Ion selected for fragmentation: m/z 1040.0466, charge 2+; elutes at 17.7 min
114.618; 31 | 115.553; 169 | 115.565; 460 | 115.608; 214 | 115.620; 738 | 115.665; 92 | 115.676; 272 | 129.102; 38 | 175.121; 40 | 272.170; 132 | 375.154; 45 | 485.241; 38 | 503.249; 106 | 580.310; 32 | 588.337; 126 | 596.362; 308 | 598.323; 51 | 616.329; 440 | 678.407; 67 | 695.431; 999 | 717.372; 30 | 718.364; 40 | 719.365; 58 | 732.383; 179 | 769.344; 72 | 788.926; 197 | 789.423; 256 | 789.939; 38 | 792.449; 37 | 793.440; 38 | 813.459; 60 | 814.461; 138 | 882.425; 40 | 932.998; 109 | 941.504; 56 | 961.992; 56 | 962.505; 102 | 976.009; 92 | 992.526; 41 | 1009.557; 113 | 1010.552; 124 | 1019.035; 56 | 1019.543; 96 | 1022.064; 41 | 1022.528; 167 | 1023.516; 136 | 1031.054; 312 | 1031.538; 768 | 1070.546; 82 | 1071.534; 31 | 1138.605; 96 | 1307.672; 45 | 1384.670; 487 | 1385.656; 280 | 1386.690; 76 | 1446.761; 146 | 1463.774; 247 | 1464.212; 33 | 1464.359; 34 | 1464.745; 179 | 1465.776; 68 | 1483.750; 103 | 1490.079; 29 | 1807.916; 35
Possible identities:
1. KSSAEIPVEEAQDVPARPR (99%)
Chemical formula: C88H147N27O31; Calculated monoisotopic mass: 2078.0756 Da; Error: +1.4 ppm; Backbone bonds with an ion: 9 of 18; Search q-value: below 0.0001; Organism: Akkermansia muciniphila; Residues the ladder does not order: S2-E5, P7-E9, A11-D13, P15-R17
Ion assignments:
y1 175.12
y2 272.17
int(SSAE) 375.15
b5-H2O 485.24
b5 503.25
a6 588.34
y5 596.36
b6-H2O 598.32
b6 616.33
y6-NH3 678.41
y6 695.43
y13++ 732.38
y14++ 788.93
y14++ isotope 789.42
y7-H2O 792.45
y7-NH3 793.44
b9 941.50
y18++ 976.01
y9-NH3 992.53
y9 1009.56
y9 isotope 1010.55
prec-H2O++ 1031.05
prec-NH3++ 1031.54
b10 1070.55
y10 1138.61
b13 1384.67
y13-NH3 1446.76
y13 1463.77
b14 1483.75
b17 1807.92

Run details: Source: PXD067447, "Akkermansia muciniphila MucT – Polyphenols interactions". Sample: Akkermansia muciniphila ATCC BAA-835. Recorded for this sample: strain: MucT (ATCC BAA-835); material: cells; medium: basal medium; treatment: vehicle control; time: 12 h. The digestion used trypsin. Peptides were fragmented with HCD and the spectra were recorded on Orbitrap Exploris 480.